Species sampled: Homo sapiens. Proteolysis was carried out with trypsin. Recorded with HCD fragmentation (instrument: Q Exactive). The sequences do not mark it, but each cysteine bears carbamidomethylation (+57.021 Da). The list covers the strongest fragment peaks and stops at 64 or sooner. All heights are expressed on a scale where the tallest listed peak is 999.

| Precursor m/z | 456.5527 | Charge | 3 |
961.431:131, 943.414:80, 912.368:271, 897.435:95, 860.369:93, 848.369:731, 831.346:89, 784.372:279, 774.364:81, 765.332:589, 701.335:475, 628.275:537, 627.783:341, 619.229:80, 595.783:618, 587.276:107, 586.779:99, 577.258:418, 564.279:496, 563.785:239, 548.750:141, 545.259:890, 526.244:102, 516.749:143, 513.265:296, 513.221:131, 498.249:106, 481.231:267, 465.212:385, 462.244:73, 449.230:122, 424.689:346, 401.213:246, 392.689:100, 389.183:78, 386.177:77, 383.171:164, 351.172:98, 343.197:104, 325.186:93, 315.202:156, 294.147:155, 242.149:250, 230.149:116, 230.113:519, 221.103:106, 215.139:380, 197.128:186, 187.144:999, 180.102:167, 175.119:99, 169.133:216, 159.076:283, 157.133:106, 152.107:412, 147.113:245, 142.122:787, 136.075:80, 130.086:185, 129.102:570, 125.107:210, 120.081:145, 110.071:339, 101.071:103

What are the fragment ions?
[(147.113, "y1"), (294.147, "y2"), (465.212, "y4"), (628.275, "y5"), (765.332, "y6"), (383.171, "y6(2+)"), (912.368, "y7"), (548.750, "y9(2+)"), (577.258, "y10(2+)"), (627.783, "y11(2+)"), (215.139, "b2"), (343.197, "b4"), (129.102, "y1-18"), (130.086, "y1-17"), (230.149, "y2-64"), (401.213, "y4-64"), (564.279, "y5-64"), (701.335, "y6-64"), (351.172, "y6-64(2+)"), (848.369, "y7-64"), (516.749, "y9-64(2+)"), (545.259, "y10-64(2+)"), (595.783, "y11-64(2+)"), (197.128, "b2-18"), (325.186, "b4-18"), (187.144, "a2"), (315.202, "a4"), (230.113, "int. TGA"), (242.149, "int. GAI"), (389.183, "int. GAIM(ox)"), (110.071, "imm. H"), (136.075, "imm. Y")]

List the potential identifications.
1. LTGAIM(ox)HYGNM(ox)K (almost certain, 99%)